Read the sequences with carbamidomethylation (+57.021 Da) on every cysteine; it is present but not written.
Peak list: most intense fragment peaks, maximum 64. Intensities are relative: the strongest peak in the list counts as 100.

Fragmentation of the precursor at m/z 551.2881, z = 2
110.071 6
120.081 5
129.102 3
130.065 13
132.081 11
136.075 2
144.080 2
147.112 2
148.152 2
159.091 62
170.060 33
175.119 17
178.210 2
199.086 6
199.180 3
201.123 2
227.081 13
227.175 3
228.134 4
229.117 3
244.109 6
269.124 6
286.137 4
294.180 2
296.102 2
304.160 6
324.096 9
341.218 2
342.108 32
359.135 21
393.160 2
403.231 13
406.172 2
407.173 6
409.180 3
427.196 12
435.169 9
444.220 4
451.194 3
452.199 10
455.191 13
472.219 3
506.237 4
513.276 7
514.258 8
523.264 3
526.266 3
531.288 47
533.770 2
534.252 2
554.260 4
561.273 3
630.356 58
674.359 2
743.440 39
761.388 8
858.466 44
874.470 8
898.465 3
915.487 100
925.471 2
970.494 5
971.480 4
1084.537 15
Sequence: WGDLVQVER
Assignment confidence: secure
Mods: none; Formula: C49H76N14O15; Mass error: +0.2 ppm; Matched intensity: 62%; Cleavages seen: 8 of 8; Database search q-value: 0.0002; Order taken from the database: none
Peak identities: 175.12 (y1+) | 304.16 (y2+) | 403.23 (y3+) | 531.29 (y4+) | 630.36 (y5+) | 743.44 (y6+) | 858.47 (y7+) | 915.49 (y8+) | 244.11 (b2+) | 359.14 (b3+) | 472.22 (b4+) | 513.28 (y4-H2O+) | 514.26 (y4-NH3+) | 898.47 (y8-NH3+) | 444.22 (a4+) | 201.12 (int DL-CO) | 228.13 (int VQ) | 229.12 (int DL) | 286.14 (int GDL) | 341.22 (int LVQ) | 159.09 (immonium W)

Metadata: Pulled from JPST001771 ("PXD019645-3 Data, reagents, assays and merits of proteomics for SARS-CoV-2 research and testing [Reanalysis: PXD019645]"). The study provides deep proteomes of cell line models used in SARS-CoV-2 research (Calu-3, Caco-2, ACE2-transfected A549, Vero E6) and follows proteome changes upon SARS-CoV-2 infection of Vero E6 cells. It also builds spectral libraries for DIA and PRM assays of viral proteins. Conditions of this sample: material: cells. The protease used was trypsin. Spectrometer: Orbitrap Fusion Lumos.